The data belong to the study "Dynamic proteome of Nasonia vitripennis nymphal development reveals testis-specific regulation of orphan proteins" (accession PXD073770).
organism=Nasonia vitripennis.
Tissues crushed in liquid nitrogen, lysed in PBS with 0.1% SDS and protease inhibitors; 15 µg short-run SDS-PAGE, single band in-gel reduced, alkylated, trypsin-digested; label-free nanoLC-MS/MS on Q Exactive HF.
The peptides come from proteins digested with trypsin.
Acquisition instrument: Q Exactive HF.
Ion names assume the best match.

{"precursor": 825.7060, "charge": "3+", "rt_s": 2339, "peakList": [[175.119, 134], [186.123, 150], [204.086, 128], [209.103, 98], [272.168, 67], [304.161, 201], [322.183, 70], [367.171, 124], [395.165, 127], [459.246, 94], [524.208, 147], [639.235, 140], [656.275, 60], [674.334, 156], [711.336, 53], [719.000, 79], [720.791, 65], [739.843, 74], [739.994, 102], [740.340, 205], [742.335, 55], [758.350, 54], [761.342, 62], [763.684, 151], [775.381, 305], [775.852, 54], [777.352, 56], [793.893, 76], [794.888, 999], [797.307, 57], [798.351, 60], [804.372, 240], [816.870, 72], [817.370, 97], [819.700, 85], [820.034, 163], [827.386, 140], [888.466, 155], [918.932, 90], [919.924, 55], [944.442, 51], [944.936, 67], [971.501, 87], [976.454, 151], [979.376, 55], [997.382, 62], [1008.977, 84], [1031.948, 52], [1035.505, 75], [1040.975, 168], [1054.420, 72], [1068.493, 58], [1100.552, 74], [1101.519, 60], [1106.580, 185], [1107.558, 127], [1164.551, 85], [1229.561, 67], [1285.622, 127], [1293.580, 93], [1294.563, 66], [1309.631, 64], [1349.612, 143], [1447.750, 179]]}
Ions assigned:
- y1, 175.119
- y2, 322.183
- a4, 367.171
- b4, 395.165
- y3, 459.246
- b5, 524.208
- b6, 639.235
- b12++, 656.275
- y5, 674.334
- y11++, 711.336
- b13++, 720.791
- y12++, 739.843
- y6-NH3, 758.350
- y19+++, 763.684
- y6, 775.381
- precursor-CH4SO+++, 804.372
- y14-NH3++, 817.370
- precursor-H2O+++, 819.700
- precursor-NH3+++, 820.034
- y7, 888.466
- y15++, 918.932
- y16-CH4SO++, 944.442
- y16-CH4SO++ isotope, 944.936
- y8-CH4SO, 971.501
- y16++, 976.454
- b9-H2O, 979.376
- b9, 997.382
- y17-CH4SO++, 1008.977
- y17-H2O++, 1031.948
- y8, 1035.505
- y17++, 1040.975
- b10, 1054.420
- y9, 1164.551
- y10, 1293.580
Leading candidate: ADAHEDWTAGKEEM(ox)LTSQHFR (confident)
Modified residues: oxidation on M14 | Calculated mass: 2474.0921 Da | Measured neutral mass: 2474.096 Da | Order not shown by the fragments: A1-D2, A3-H4, W7-A9, S17-Q18